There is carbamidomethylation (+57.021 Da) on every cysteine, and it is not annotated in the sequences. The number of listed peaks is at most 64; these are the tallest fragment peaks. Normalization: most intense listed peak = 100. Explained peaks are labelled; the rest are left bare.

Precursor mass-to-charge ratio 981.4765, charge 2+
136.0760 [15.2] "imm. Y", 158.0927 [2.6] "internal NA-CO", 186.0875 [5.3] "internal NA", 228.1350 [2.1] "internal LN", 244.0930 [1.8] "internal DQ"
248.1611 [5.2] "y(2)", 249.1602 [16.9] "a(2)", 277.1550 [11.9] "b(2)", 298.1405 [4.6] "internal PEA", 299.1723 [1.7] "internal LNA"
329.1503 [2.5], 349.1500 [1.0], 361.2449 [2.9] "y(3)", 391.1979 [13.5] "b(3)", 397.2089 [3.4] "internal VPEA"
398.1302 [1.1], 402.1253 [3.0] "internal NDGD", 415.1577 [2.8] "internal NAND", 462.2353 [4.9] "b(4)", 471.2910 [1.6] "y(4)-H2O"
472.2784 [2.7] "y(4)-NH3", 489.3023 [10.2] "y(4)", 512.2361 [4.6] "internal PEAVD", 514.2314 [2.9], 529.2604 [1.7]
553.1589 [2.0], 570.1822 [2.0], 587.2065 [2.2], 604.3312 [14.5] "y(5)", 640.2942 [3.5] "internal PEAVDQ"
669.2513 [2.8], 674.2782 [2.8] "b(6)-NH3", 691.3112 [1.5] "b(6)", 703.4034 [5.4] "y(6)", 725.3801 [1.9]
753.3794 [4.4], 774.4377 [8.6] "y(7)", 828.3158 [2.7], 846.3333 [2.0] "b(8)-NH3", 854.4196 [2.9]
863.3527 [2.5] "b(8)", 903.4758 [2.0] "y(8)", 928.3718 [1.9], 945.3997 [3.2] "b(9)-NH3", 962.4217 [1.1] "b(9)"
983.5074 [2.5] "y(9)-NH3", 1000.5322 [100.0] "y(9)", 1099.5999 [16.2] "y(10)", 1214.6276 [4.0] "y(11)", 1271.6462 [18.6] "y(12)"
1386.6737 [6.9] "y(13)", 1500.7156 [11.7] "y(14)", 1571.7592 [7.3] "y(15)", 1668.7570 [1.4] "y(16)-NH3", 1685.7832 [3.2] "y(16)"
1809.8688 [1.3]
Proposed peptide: YLNANDGDVPEAVDQLTK
Confidence: 0.99
Source protein: Phosphatidylinositol transfer protein SFH5 (BJF96_g8047, A0A2J8BV69) | Measured neutral mass: 1960.938 Da

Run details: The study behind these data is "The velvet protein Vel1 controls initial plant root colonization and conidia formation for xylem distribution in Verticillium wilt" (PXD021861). Source organism: Verticillium dahliae JR2. Conditions of this sample: strain: JR2; material: mycelium; medium: potato dextrose medium; time: 72 h growth; extract: GFP-Trap affinity pull-down. The proteins were cleaved with trypsin. Spectra were acquired on Q Exactive HF. Multiply charged fragments may be listed at their singly charged m/z, since the data were charge-deconvoluted.